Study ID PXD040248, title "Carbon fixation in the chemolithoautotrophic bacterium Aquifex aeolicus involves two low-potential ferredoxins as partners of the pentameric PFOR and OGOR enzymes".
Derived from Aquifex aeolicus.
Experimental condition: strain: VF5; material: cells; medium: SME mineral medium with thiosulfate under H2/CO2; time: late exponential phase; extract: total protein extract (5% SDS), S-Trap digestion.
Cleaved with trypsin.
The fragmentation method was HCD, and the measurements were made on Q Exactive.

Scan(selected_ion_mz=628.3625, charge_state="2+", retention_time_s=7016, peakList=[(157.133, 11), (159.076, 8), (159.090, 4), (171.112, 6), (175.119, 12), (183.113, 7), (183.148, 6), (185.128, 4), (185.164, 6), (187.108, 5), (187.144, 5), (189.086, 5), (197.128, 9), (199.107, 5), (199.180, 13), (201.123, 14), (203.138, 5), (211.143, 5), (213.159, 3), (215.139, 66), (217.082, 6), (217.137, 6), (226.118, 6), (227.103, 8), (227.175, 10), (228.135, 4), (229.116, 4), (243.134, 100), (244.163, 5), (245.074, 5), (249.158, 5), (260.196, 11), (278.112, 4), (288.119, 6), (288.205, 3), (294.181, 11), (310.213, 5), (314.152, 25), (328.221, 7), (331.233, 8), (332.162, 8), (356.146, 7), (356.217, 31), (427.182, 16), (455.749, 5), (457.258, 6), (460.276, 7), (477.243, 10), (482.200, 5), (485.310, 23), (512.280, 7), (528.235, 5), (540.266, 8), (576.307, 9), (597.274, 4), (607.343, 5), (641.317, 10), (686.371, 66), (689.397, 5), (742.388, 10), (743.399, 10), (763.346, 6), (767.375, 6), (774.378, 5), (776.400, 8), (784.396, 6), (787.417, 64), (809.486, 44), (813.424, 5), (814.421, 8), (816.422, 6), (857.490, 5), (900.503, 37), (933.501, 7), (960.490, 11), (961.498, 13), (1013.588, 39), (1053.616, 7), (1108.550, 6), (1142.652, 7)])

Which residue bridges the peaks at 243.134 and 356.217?
A difference of 113.083 is observed; it matches leucine or isoleucine (L/I), residue mass 113.084.

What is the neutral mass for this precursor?
1254.710 Da, from (m/z − 1.00728) × 2.

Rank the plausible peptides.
{"LELLTPEEAIK": 0.99}

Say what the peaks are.
260.196 (y2) | 331.233 (y3) | 460.276 (y4) | 686.371 (y6) | 787.417 (y7) | 900.503 (y8) | 1013.588 (y9) | 243.134 (b2) | 356.217 (b3) | 215.139 (a2) | 328.221 (a3) | 157.133 (int AI-CO) | 171.112 (int TP-CO) | 185.128 (int AI) | 199.107 (int TP) | 199.180 (int LL-CO) | 227.103 (int PE) | 227.175 (int LL) | 356.146 (int PEE) | 427.182 (int PEEA) | 540.266 (int PEEAI)

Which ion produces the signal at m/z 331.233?
Assignment for m/z 331.233: y3, i.e. the last 3 residues (AIK), charge 1+.

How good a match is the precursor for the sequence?
Calculation gives m/z 628.3608, hence an error of +2.6 ppm.

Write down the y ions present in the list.
y2, y3, y4, y6, y7, y8 and y9.